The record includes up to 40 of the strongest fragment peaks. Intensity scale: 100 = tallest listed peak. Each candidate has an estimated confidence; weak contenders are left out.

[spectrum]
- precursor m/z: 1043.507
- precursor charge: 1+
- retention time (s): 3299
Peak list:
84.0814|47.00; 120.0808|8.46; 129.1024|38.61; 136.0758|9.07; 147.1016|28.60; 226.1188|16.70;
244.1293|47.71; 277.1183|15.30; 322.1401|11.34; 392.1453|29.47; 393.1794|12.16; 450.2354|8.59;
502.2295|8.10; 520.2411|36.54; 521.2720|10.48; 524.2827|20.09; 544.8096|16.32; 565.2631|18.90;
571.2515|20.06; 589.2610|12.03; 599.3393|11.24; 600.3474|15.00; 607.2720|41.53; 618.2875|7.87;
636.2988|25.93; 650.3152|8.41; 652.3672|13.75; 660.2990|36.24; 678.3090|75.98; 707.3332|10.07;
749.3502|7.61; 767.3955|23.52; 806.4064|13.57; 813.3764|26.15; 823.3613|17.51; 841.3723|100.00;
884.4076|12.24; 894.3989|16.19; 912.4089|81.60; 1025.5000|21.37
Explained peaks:
m/z 652.37: y6
m/z 767.40: y7
m/z 277.12: b2
m/z 392.15: b3
m/z 520.24: b4
m/z 607.27: b5
m/z 678.31: b6
m/z 841.37: b7
m/z 912.41: b8
m/z 502.23: b4-H2O
m/z 589.26: b5-H2O
m/z 660.30: b6-H2O
m/z 823.36: b7-H2O
m/z 894.40: b8-H2O
m/z 650.32: a6
m/z 813.38: a7
m/z 1025.50: precursor-H2O
m/z 244.13: int DK
m/z 322.14: int SAY
m/z 393.18: int SAYA
m/z 450.24: int KSAY
m/z 84.08: imm K-NH3
m/z 120.08: imm F
m/z 136.08: imm Y
Match: FEDKSAYAL [99%]
Modifications: none; Intensity explained: 72%; Bonds covered: 7 of 8; Protein match: Inosine triphosphate pyrophosphatase (ITPA, Q9BY32); Protein positions: 107-115; Neutral mass: 1042.500 Da; Order not shown by the fragments: F1-E2

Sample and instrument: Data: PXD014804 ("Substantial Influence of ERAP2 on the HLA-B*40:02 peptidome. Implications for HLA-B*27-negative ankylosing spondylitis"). Species: Homo sapiens. Sample conditions: strain: HMy2.C1R transfected with HLA-B*40:02; material: B lymphoblastoid cells; extract: HLA class I-bound peptides (W6/32 immunoaffinity, acid elution). Digestion protocol: none (no protease). Measured on Q Exactive (HCD).